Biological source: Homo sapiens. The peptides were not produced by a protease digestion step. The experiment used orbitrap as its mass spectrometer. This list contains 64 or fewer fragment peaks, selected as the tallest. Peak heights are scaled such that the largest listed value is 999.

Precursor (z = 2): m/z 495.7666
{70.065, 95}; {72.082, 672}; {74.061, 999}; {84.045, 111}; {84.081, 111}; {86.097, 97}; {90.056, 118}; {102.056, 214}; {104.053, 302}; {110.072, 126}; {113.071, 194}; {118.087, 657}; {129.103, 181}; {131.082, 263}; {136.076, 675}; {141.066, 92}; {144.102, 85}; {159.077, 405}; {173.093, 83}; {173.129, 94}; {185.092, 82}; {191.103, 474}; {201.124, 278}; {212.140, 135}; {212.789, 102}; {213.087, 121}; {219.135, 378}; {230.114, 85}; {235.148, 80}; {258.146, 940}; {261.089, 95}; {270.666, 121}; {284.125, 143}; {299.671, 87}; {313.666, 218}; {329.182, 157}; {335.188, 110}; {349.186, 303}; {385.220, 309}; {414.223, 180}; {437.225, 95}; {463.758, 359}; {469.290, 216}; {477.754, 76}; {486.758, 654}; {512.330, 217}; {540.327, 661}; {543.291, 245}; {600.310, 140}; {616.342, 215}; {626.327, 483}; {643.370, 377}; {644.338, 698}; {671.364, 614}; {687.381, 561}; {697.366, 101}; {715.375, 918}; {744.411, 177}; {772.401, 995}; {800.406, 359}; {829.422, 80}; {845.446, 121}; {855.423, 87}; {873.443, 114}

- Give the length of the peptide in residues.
  Its length is 10 residues.

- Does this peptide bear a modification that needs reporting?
  No, there is none to report.

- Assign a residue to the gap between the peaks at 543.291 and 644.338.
  gap=101.047; residue=threonine (T); residue mass=101.048

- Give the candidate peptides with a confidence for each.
    RLDTGTAGTV, probability 99%

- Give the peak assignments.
  y1: 118.087
y2: 219.135
b3: 385.220
b5: 543.291
b6: 644.338
b7: 715.375
b8: 772.401
b9: 873.443
b9++: 437.225
y2-H2O: 201.124
y3-H2O: 258.146
y4-H2O: 329.182
b6-H2O: 626.327
b6-H2O++: 313.666
b7-H2O: 697.366
b7-H2O++: 349.186
b9-H2O: 855.423
a6: 616.342
a7: 687.381
a9: 845.446
precursor-H2O++: 486.758
internal TG-CO: 131.082
internal TG-H2O: 141.066
internal TG: 159.077
internal TA: 173.093
internal GTA: 230.114
V immonium: 72.082
T immonium: 74.061
L/I immonium: 86.097

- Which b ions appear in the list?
  b3, b5, b6, b7, b8 and b9.

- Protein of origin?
  Small ribosomal subunit protein mS38 (AURKAIP1, Q9NWT8), residues 86 to 95.